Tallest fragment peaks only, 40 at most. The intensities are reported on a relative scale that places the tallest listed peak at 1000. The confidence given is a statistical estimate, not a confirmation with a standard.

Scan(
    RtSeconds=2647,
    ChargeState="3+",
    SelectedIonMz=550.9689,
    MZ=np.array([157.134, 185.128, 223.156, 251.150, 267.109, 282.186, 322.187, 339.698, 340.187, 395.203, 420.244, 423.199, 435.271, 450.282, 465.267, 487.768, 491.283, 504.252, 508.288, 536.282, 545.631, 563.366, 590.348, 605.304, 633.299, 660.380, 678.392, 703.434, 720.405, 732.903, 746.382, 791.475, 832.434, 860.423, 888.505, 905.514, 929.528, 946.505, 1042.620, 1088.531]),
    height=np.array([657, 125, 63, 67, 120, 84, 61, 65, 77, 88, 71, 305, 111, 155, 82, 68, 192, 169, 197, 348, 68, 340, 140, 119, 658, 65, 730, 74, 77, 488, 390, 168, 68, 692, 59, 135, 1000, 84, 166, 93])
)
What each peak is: 450.282: y3 | 563.366: y4 | 282.186: y4 2+ | 678.392: y5 | 339.698: y5 2+ | 791.475: y6 | 905.514: y7 | 504.252: b4 | 633.299: b5 | 746.382: b6 | 860.423: b7 | 1088.531: b9 | 660.380: y5-H2O | 605.304: a5
Putative peptide: ARFEELNIDLFRK (very high)
Modifications: none; Elemental formula: C75H119N21O21; Calculated monoisotopic mass: 1649.8889 Da; Precursor error: -2.5 ppm; Intensity explained: 44%; Protein match: Heat shock 70 kDa protein 3 (HSP70-3, O65719); Protein's organism: Arabidopsis thaliana
Probable second peptide in the scan: AIGVEHIPELVASSVK/3 at m/z 550.31, with 185.128: b2 | 420.244: y4 | 491.283: y5 | 590.348: y6 | 703.434: y7 | 720.405: b7 | 929.528: y9

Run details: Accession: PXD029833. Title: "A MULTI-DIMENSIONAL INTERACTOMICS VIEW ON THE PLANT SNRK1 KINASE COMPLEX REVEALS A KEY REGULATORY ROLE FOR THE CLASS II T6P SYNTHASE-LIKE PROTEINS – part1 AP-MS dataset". The biological material was derived from Arabidopsis thaliana. Protein digestion was performed with trypsin.